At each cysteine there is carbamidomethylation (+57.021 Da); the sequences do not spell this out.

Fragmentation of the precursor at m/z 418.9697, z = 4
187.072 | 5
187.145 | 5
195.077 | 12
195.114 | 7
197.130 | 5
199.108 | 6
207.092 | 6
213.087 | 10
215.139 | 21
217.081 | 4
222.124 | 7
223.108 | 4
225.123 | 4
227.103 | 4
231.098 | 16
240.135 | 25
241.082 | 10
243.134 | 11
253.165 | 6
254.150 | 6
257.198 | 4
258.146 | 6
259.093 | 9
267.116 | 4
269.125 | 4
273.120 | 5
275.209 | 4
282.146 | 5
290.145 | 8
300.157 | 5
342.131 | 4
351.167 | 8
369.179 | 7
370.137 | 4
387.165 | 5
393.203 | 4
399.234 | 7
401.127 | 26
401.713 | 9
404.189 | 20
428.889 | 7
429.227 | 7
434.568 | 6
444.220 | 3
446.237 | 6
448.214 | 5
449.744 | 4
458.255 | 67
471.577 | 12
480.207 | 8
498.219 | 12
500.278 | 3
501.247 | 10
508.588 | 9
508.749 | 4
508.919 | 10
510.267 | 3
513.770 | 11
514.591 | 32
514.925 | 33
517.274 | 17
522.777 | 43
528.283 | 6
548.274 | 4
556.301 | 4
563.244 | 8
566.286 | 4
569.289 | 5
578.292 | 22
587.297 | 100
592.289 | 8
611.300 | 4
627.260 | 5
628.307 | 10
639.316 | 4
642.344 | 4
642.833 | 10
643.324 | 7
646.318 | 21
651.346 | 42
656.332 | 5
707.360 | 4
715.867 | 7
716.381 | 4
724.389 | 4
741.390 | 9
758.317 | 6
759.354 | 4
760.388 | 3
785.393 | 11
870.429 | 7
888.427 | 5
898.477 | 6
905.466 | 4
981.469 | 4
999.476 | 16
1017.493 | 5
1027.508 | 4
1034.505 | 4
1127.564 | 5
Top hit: LQ[+0.9840]EKEELRELNDR 95%
Modified residues: deamidation on Q2
Error: +4.1 ppm
Share of listed intensity explained: 54%
Matched peaks: 290.145: y2, 404.189: y3, 517.274: y4, 646.318: y5, 401.713: y6(2+), 458.255: y7(2+), 522.777: y8(2+), 587.297: y9(2+), 651.346: y10(2+), 434.568: y10(3+), 715.867: y11(2+), 243.134: b2, 273.120: y2-NH3, 387.165: y3-NH3, 628.307: y5-H2O, 785.393: y6-NH3, 393.203: y6-NH3(2+), 898.477: y7-NH3, 449.744: y7-NH3(2+), 513.770: y8-H2O(2+), 578.292: y9-H2O(2+), 642.344: y10-H2O(2+), 642.833: y10-NH3(2+), 707.360: y11-NH3(2+), 225.123: b2-H2O, 611.300: b5-H2O, 215.139: a2, 231.098: internal Q[+0.9840]E-CO, 240.135: internal EK-H2O, 241.082: internal Q[+0.9840]E-H2O, 258.146: internal EK, 259.093: internal Q[+0.9840]E, 399.234: internal ELR, 528.283: internal EELR

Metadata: Digestion protease: trypsin. Which instrument and fragmentation? Q Exactive and HCD.